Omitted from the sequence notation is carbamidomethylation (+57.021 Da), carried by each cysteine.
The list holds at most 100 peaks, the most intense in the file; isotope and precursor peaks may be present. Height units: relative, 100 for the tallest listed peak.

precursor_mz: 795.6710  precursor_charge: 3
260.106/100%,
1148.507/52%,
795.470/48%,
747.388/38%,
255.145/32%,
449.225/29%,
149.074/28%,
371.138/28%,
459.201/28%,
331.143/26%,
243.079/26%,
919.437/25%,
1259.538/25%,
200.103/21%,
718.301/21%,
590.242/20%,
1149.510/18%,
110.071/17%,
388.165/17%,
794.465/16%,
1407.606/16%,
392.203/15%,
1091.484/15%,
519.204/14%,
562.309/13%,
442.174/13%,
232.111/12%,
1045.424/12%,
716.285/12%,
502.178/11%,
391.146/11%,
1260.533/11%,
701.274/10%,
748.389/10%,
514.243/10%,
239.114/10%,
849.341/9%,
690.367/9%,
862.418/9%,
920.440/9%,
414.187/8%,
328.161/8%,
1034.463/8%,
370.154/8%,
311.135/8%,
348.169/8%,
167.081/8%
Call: MQAQMQMQMQGGDGDGGALGHHV with an M+1 precursor (0.90)
Formula: C94H150N32O33S4
Monoisotopic mass: 2382.9926 Da
Explained intensity: 76%
Observed mass: 2383.991 Da (M+1 peak)
Residues the ladder does not order: M1-Q2, M9-Q10, G17-A18, H22-V23
Peak assignments:
255.145: y2 +HV
392.203: y3 +H
449.225: y4 +G
562.309: y5 +L
690.367: y7 +GA
747.388: y8 +G
862.418: y9 +D
919.437: y10 +G
1034.463: y11 +D
1091.484: y12 +G
1148.507: y13 +G
1407.606: y15 +MQ
260.106: b2 +MQ
331.143: b3 +A
459.201: b4 +Q
590.242: b5 +M
718.301: b6 +Q
849.341: b7 +M
1259.538: y14-NH3
243.079: b2-NH3
442.174: b4-NH3
701.274: b6-NH3
232.111: a2
200.103: internal-QA
328.161: internal-QAQ
388.165: internal-QMQ
391.146: internal-MQM
519.204: internal-QMQM
110.071: immonium H
748.389: y8 isotope
920.440: y10 isotope
1149.510: y13 isotope
1260.533: y14-NH3 isotope

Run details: Source species: Homo sapiens. Sample details: clinical group: histologically normal; time: adult; material: ovary; extract: SDS-PAGE gel protein fractionation; method: gel fractionation, LTQ Orbitrap Elite; fraction: 17. Spectra were acquired by HCD fragmentation.